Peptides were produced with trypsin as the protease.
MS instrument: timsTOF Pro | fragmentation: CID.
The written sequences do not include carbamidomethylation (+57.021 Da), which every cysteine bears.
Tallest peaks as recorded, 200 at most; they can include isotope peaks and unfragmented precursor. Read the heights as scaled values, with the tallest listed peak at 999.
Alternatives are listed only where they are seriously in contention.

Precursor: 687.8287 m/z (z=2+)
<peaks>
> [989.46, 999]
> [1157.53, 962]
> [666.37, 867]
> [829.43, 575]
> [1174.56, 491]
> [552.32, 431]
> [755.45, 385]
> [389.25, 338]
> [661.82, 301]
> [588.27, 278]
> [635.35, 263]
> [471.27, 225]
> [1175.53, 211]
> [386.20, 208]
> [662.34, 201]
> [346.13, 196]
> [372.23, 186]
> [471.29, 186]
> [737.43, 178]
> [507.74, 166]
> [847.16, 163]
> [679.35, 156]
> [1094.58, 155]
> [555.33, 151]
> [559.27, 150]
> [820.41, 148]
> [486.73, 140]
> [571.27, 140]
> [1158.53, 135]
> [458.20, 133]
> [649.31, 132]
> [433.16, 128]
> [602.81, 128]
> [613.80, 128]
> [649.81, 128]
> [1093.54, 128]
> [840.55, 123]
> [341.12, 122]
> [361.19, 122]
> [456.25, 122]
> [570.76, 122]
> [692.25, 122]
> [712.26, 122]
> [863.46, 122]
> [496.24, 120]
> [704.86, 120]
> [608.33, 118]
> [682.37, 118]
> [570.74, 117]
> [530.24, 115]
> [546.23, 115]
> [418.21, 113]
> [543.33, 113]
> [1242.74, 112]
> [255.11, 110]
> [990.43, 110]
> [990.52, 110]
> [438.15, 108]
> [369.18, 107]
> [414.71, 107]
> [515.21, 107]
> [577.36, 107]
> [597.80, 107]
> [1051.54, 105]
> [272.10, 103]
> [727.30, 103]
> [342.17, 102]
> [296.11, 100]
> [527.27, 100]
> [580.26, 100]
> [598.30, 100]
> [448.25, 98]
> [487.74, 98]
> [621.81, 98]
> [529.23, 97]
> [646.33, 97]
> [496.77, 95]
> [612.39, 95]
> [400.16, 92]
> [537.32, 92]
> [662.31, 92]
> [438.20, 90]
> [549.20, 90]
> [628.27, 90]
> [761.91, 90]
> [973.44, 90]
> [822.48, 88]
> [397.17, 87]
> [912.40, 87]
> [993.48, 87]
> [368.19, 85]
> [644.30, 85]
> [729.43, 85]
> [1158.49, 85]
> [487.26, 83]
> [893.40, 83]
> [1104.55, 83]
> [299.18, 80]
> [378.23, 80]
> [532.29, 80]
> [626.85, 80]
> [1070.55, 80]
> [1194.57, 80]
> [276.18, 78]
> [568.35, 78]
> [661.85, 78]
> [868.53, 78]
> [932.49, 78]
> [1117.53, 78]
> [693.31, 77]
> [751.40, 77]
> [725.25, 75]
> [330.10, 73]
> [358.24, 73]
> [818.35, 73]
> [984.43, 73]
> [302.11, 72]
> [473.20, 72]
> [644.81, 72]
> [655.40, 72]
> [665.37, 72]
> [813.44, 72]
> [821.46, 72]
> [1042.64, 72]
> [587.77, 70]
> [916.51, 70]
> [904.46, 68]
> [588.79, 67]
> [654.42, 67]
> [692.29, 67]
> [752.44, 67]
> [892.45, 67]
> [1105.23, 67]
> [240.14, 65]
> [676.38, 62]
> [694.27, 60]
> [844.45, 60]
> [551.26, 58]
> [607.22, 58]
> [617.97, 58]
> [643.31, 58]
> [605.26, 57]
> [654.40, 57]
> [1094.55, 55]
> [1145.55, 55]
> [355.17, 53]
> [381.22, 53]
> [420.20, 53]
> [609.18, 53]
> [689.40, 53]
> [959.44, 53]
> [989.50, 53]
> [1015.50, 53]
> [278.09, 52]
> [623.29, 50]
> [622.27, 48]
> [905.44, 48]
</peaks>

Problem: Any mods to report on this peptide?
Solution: No modifications to list.

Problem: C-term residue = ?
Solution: Arginine (R)

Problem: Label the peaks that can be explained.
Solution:
* 389.25 = y3+
* 552.32 = y4+
* 666.37 = y5+
* 829.43 = y6+
* 989.46 = y7+
* 1117.53 = y8+
* 559.27 = y8++
* 1174.56 = y9+
* 587.77 = y9++
* 386.20 = b4+
* 546.23 = b5+
* 372.23 = y3-NH3+
* 486.73 = y7-NH3++
* 1157.53 = y9-NH3+
* 240.14 = b3-H2O+
* 368.19 = b4-H2O+
* 369.18 = b4-NH3+
* 692.29 = b6-NH3+
* 438.15 = internal-CYN
* 1158.53 = y9-NH3+ isotope

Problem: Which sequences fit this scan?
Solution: SLGQCYNYLTR - 99%

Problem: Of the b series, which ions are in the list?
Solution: b4 and b5.